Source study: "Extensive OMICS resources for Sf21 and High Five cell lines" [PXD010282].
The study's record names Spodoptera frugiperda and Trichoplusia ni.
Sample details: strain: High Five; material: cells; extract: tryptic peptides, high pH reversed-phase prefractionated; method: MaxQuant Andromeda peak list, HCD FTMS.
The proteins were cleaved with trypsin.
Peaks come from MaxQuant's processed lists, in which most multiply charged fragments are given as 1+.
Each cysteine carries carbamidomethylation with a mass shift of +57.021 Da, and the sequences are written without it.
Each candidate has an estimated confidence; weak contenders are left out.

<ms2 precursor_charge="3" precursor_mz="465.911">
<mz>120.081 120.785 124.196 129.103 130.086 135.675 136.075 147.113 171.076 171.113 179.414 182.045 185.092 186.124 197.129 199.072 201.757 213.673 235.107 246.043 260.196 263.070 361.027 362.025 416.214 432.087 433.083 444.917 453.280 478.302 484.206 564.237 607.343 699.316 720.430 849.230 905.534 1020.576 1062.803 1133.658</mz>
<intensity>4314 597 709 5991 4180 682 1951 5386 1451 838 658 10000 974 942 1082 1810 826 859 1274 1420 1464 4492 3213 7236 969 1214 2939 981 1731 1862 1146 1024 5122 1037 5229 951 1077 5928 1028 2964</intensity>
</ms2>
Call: DM[Oxidation]LDGKLEAFIK
Estimated probability: 99%
Lower-ranked matches: none in contention
PTMs: oxidation on M2
Chemical formula: C62H102N14O20S
Calculated monoisotopic mass: 1394.7116 Da
Share of listed intensity explained: 55%
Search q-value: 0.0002
Protein: Protein disulfide-isomerase (LOC113501793, A0A7E5WEJ6)
Species: Trichoplusia ni
Precursor neutral mass: 1394.711 Da
Order not fixed by the main ion series: D1-M2, G5-K6, A9-F10
Marked peaks: {"imm(F)": 120.08, "y1-H2O": 129.10, "y1-NH3": 130.09, "y1": 147.11, "int. GK": 186.12, "b2-CH4SO": 199.07, "y2": 260.20, "b2": 263.07, "y8²⁺": 453.28, "y4": 478.30, "b5-CH4SO": 484.21, "y5": 607.34, "y6": 720.43, "y8": 905.53, "y9": 1020.58, "y10": 1133.66}